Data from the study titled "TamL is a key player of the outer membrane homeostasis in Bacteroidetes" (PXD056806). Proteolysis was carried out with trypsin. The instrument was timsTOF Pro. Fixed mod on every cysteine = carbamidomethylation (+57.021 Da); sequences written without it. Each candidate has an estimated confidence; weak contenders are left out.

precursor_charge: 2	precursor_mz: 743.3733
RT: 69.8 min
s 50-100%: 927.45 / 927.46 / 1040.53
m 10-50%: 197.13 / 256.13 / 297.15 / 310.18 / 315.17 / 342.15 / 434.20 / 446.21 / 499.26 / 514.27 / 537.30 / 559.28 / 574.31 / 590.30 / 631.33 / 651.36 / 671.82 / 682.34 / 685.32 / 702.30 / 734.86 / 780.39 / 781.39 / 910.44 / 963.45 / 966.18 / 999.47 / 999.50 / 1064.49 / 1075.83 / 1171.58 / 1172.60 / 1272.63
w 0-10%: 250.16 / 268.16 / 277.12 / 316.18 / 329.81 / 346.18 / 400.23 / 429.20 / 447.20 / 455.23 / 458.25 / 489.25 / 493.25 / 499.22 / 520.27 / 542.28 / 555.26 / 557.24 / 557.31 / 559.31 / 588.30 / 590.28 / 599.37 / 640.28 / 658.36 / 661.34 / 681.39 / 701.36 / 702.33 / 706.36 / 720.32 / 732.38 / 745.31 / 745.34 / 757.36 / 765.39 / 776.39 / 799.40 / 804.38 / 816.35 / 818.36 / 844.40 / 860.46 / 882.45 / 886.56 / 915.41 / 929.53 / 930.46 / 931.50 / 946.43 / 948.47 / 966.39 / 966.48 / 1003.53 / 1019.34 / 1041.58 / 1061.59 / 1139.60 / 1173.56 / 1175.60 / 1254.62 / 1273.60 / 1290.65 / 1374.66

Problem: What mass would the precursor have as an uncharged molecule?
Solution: M = (m/z − 1.00728) × 2 = 1484.732 Da.

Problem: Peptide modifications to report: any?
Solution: No, none to report.

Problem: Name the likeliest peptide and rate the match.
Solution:
- NVTMLFENNIYK - 0.99

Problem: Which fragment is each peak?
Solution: 1040.53 [y8] | 927.46 [y7] | 1272.63 [y10] | 315.17 [b3] | 1171.58 [y9] | 780.39 [y6] | 310.18 [y2] | 537.30 [y4] | 734.86 [prec-NH3(2+)] | 297.15 [b3-H2O] | 651.36 [y5] | 446.21 [b4] | 910.44 [y7-NH3] | 559.28 [b5] | 520.27 [y4-NH3] | 706.36 [b6] | 346.18 [internal TML] | 493.25 [internal TMLF] | 455.23 [y7-H2O(2+)] | 1254.62 [y10-H2O] | 818.36 [b7-NH3]

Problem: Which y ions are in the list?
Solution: y2, y4, y5, y6, y7, y8, y9 and y10.

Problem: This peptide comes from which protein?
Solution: N-acetylmuramoyl-L-alanine amidase (SAMN05444388_10255, A0A1M6XRN2), residues 317 to 328.

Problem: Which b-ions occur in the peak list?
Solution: b3, b4, b5 and b6.

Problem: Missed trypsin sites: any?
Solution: No, none.